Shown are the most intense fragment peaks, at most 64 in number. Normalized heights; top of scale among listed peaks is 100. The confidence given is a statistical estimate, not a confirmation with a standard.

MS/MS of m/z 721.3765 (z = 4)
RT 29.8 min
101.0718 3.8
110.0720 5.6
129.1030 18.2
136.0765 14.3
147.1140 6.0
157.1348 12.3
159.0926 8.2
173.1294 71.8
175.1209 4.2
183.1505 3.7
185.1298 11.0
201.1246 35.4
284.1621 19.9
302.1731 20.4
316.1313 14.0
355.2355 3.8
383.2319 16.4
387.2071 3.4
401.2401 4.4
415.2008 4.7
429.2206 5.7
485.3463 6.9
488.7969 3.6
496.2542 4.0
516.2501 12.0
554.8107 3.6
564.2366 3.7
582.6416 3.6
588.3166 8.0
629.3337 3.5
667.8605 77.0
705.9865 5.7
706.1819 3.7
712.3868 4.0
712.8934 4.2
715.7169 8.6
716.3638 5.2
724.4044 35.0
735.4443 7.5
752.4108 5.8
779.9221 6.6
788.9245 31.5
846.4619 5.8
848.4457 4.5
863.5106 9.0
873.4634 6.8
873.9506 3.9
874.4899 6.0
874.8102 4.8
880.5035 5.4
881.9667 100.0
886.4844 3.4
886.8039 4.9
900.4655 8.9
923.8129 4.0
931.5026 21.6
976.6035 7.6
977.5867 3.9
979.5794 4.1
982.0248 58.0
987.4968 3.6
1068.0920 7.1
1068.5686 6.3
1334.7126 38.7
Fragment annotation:
mz,ion
147.1140,y1
485.3463,y4
735.4443,y6
863.5106,y7
976.6035,y8
488.7969,y8++
1068.0920,y19++
712.3868,y19+++
923.8129,y25+++
185.1298,b2
129.1030,y1-H2O
846.4619,y7-NH3
387.2071,b4-H2O
157.1348,a2
101.0718,imm(Q)
136.0765,imm(Y)
What it could be:
- IAYGDDLPDKSTSETEALLQSYPKLK (strong, 90%)
Share of listed intensity explained: 15%; Residues whose order the peaks leave open: Y3-L7, P8-L18, S21-Y22, P23-L25
Likely also present: TVTVWEIPEEVKQKYASR, charge 3, m/z 721.72; its peaks: y1 175.1209, b2 201.1246, b3 302.1731, b4 401.2401, y4 496.2542, b6 716.3638, y6 752.4108, y7 880.5035, y8 979.5794, y11 1334.7126

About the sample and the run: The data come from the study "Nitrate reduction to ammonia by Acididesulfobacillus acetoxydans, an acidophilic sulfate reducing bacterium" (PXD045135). Sample origin: Acididesulfobacillus acetoxydans. Recorded for this sample: strain: DSM 29876; material: cells; medium: anoxic basal medium with glycerol and yeast extract; time: mid-exponential phase; treatment: sulfate as electron acceptor (20 mM sulfate). Cleaved with trypsin. The measurements used Orbitrap Exploris 480 as the mass spectrometer and HCD for fragmentation.